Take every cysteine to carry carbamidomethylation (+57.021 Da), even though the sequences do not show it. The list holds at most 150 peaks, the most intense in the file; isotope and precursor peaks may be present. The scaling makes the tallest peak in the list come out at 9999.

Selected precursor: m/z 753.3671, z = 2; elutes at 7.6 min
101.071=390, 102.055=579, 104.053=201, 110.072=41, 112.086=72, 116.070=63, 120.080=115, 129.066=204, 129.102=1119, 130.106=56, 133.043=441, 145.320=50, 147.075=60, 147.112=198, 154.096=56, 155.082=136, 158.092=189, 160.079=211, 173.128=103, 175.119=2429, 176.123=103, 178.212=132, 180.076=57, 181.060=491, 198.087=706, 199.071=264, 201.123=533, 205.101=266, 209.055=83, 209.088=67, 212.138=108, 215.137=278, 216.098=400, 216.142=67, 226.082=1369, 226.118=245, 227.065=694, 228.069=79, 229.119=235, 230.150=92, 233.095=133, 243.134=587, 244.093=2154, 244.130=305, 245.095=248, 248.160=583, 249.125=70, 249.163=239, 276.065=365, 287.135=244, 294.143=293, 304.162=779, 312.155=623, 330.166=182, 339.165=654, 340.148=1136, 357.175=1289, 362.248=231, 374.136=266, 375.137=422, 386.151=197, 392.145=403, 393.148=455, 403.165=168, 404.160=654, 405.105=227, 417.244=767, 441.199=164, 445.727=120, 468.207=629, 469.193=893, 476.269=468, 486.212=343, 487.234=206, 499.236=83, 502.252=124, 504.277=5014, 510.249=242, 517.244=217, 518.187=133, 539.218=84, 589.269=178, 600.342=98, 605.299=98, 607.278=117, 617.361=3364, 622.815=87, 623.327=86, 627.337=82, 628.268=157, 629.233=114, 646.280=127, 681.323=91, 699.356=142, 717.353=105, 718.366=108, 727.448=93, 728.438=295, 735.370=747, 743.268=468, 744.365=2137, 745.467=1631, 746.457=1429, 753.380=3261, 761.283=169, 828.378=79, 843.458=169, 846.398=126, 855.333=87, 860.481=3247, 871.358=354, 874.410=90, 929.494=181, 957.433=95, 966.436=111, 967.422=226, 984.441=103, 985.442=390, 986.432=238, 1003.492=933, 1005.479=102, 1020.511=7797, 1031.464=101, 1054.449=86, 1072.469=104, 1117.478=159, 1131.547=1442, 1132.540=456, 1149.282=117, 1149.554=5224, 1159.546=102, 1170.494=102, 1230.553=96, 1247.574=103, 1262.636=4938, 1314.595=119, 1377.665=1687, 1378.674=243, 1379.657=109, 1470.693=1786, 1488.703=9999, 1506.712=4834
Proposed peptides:
- QDLECDKISLER, 99%
Modifications: only the fixed ones
Error: +0.3 ppm
Share of listed intensity explained: 60%
Bond coverage: 11 of 11
Peak annotations: y8 at 1020.511, y9 at 1149.554, y4 at 504.277, y10 at 1262.636, y5 at 617.361, y7 at 860.481, y1 at 175.119, b2 at 244.093, precursor-H2O²⁺ at 744.365, y11 at 1377.665, y9-H2O at 1131.547, b2-H2O at 226.082, b3 at 357.175, b3-NH3 at 340.148, y8-NH3 at 1003.492, b4-NH3 at 469.193, y2 at 304.162, y3 at 417.244, b2-NH3 at 227.065, b3-H2O at 339.165, internal CDK at 404.160, b4-H2O at 468.207, internal SLE-H2O at 312.155, internal LE at 243.134, imm. E at 102.055, internal IS at 201.123, b6-H2O at 743.268, y9-H2O 13C at 1132.540, imm. C(cam) at 133.043, a2 at 216.098, a1 at 101.071, internal CD at 276.065, b7-H2O at 871.358, internal DK at 244.130, internal LE-CO at 215.137, b2 13C at 245.095, y2-NH3 at 287.135, y11 13C at 1378.674, internal DL at 229.119, internal ECD at 405.105, internal CDKI at 517.244, y1-NH3 at 158.092, internal SLE at 330.166, b6 at 761.283, y7-NH3 at 843.458, internal LEC at 403.165, internal DLEC at 518.187, y8-NH3²⁺ at 502.252, b11-NH3 at 1314.595, b9-NH3 at 1072.469, internal IS-CO at 173.128, b8-H2O at 984.441, y1 13C at 176.123, y6-H2O at 727.448, y10-H2O²⁺ at 622.815, b2-NH3 13C at 228.069, imm. R-NH3 at 112.086, internal LE-CO 13C at 216.142

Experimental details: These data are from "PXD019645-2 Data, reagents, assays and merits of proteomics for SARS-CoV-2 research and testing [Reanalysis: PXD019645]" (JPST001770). Protein digestion was performed with trypsin. Spectrometer: Orbitrap Fusion Lumos.